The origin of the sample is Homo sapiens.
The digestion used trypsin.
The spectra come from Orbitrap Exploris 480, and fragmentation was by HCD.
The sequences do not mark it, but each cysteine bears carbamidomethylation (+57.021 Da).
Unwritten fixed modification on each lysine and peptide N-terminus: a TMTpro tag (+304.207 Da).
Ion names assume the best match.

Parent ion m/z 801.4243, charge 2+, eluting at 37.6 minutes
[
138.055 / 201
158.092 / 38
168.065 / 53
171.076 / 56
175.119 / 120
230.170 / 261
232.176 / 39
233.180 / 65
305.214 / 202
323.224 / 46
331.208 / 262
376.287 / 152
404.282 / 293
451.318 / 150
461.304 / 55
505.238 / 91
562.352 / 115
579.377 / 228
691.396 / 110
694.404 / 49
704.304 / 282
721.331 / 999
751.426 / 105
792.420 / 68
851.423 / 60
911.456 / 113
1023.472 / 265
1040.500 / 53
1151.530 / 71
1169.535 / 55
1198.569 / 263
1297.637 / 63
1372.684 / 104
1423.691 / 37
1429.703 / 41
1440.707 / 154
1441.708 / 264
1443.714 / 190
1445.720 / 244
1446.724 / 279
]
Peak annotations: intact tag = 305.214 | a1 = 376.287 | b1 = 404.282 | y1 = 451.318 | b2 = 461.304 | b3 = 562.352 | y2 = 579.377 | b4 = 691.396 | y3 = 694.404 | y4 = 751.426 | parent-H2O(2+) = 792.420 | b5 = 851.423 | y5 = 911.456 | b7 = 1023.472 | y6 = 1040.500 | b8 = 1151.530 | y8 = 1198.569
Match: VGTECGN(+0.98)QK
Confidence: 99%
Molecular formula: C54[13C]14H114N14[15N]4O23S | Mass error: -2.2 ppm | Explained intensity: 37% | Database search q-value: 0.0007 | Species: Homo sapiens | Neutral mass: 1600.834 Da